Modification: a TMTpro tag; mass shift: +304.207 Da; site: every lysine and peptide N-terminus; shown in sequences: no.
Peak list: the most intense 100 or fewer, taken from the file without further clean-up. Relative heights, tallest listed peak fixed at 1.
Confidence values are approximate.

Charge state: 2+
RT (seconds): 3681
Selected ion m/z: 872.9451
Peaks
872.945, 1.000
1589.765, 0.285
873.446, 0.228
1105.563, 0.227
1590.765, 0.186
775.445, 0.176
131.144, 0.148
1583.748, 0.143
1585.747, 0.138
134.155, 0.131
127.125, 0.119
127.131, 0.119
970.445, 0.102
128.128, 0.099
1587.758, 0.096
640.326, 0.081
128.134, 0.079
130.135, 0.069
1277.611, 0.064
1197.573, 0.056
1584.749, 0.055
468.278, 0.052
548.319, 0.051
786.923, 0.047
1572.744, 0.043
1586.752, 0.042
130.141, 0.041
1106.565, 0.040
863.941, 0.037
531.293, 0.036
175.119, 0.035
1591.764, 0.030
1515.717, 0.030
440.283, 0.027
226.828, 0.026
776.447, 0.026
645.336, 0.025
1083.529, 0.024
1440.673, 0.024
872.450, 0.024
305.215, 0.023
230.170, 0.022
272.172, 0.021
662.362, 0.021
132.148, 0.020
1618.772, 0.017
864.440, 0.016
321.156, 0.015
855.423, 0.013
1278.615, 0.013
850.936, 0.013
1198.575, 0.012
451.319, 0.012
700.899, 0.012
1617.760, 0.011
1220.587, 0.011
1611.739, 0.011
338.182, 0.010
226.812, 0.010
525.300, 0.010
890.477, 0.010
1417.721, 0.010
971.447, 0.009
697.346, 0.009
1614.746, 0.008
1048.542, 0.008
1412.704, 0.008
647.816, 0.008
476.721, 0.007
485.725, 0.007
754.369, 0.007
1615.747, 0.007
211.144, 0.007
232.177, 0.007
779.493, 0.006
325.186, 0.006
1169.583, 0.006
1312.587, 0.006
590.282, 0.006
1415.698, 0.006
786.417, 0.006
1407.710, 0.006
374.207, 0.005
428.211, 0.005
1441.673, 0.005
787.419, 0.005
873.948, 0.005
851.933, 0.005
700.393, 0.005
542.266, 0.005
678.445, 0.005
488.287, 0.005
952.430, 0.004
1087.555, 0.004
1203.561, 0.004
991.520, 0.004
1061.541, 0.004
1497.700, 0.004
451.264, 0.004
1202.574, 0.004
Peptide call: YGDGGTDINPLYR
Est. probability: 99%
Close rivals: none found
Mods: only the fixed ones
Precursor error: +0.2 ppm
Matched intensity: 70%
Cleavages seen: 12 of 12
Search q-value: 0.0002
Neutral mass: 1743.876 Da
Interpreted peaks:
127.125,reporter ion
127.131,reporter ion
128.128,reporter ion
128.134,reporter ion
130.135,reporter ion
130.141,reporter ion
131.144,reporter ion
132.148,reporter ion
134.155,reporter ion
175.119,y1
211.144,internal-PL
305.215,tag ion
321.156,y2-NH3
325.186,internal-INP
338.182,y2
374.207,internal-PLY
440.283,a1
451.264,y3
468.278,b1
525.300,b2
531.293,y4-NH3
548.319,y4
640.326,b3
645.336,y5-NH3
662.362,y5
697.346,b4
754.369,b5
775.445,y6
776.447,y6 M+1
855.423,b6
863.941,parent-H2O(2+)
864.440,parent-H2O(2+) M+1
872.945,parent(2+)
873.446,parent(2+) M+1
873.948,parent(2+) M+2
890.477,y7
952.430,b7-H2O
970.445,b7
971.447,b7 M+1
991.520,y8
1048.542,y9
1083.529,b8
1087.555,y10-H2O
1105.563,y10
1106.565,y10 M+1
1169.583,a9
1197.573,b9
1198.575,b9 M+1
1202.574,y11-H2O
1203.561,y11-NH3
1220.587,y11
1277.611,y12
1278.615,y12 M+1
1407.710,b11

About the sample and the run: Enzyme used for proteolysis: trypsin. Acquired on Orbitrap Fusion Lumos.